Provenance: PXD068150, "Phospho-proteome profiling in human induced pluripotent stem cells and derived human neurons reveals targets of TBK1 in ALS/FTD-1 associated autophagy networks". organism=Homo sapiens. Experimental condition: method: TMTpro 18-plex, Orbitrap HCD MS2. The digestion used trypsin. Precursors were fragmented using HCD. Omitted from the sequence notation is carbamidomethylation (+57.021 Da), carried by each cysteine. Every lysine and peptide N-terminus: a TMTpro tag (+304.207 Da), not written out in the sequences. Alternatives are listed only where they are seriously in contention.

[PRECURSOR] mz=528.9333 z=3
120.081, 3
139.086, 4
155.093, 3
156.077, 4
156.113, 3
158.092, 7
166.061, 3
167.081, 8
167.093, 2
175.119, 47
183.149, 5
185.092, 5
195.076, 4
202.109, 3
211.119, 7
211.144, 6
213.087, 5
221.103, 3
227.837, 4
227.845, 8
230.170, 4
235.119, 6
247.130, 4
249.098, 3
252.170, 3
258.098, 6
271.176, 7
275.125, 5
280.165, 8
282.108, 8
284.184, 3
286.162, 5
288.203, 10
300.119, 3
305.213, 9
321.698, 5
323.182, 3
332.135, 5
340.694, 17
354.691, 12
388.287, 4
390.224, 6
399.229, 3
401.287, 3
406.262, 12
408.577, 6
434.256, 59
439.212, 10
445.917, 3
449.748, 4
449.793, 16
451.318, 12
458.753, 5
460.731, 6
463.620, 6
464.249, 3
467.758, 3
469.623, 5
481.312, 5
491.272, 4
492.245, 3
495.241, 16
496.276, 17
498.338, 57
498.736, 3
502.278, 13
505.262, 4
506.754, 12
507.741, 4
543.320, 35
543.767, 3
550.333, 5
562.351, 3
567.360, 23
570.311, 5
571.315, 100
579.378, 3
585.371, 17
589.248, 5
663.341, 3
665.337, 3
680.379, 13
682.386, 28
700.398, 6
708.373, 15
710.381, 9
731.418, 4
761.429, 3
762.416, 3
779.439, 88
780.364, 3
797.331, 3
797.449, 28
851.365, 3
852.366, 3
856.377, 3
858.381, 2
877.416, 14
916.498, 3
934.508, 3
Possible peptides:
1) EHHPDS(ph)PLLR, probability 99%
Chemical formula: C60[13C]7H107N18[15N]2O22P; Theoretical neutral mass: 1583.7782 Da; Precursor error: -0.1 ppm; Share of listed intensity explained: 67%; Taxon: Homo sapiens; Observed mass: 1583.778 Da; Residues the ladder does not order: none
Peaks accounted for: y1-17 (158.092), y1 (175.119), internal PL-28 (183.149), internal PD-28 (185.092), internal PL (211.144), internal PD (213.087), internal HP (235.119), internal HH-28 (247.130), y2-17 (271.176), internal HH (275.125), y5-98^2 (284.184), b2^2 (286.162), y2 (288.203), cleaved tag (305.213), b3^2 (354.691), y7-98^2 (390.224), y3 (401.287), a1 (406.262), b1 (434.256), y7^2 (439.212), y8-98^2 (458.753), b5^2 (460.731), y4-17 (481.312), b6-98^2 (495.241), p-98^3 (496.276), y4 (498.338), y8-18^2 (498.736), y8^2 (507.741), a2 (543.320), b7-98^2 (543.767), y5-98 (567.360), b2 (571.315), y5 (665.337), a3 (680.379), y6-98 (682.386), b3 (708.373), y7-98 (779.439), y6 (780.364), y7 (877.416), y8-98 (916.498)